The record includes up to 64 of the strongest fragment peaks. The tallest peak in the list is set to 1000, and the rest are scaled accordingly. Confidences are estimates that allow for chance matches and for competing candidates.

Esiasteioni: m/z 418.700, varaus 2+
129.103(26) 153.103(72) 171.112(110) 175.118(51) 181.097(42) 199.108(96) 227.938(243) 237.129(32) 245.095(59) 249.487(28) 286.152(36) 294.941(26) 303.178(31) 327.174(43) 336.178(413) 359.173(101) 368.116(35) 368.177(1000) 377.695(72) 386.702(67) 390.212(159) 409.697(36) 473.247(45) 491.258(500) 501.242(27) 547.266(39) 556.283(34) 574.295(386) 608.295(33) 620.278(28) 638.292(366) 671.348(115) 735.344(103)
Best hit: TPM[Oxidation]TSQR
Assignment confidence: confident
Mods: oxidation on M3
Theoretical neutral mass: 835.3858 Da
Intensity explained: 85%
Bonds covered: 6 of 6
Neutral mass: 835.385 Da
Residues the ladder does not order: none
Fragment assignments: 175.118 = y1; 303.178 = y2; 390.212 = y3; 491.258 = y4; 638.292 = y5; 735.344 = y6; 368.177 = y6(2+); 199.108 = b2; 286.152 = y2-NH3; 473.247 = y4-H2O; 237.129 = y4-H2O(2+); 574.295 = y5-CH4SO; 620.278 = y5-H2O; 671.348 = y6-CH4SO; 336.178 = y6-CH4SO(2+); 359.173 = y6-H2O(2+); 181.097 = b2-H2O; 171.112 = a2; 386.702 = p-CH4SO(2+); 409.697 = p-H2O(2+); 245.095 = internal PM[Oxidation]

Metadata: The study's record names Mus musculus and Heterocephalus glaber. Recorded for this sample: extract: in-gel tryptic digest. Digest: trypsin. Mass spectrometer: Orbitrap Exploris 480. Fragmentation method: HCD.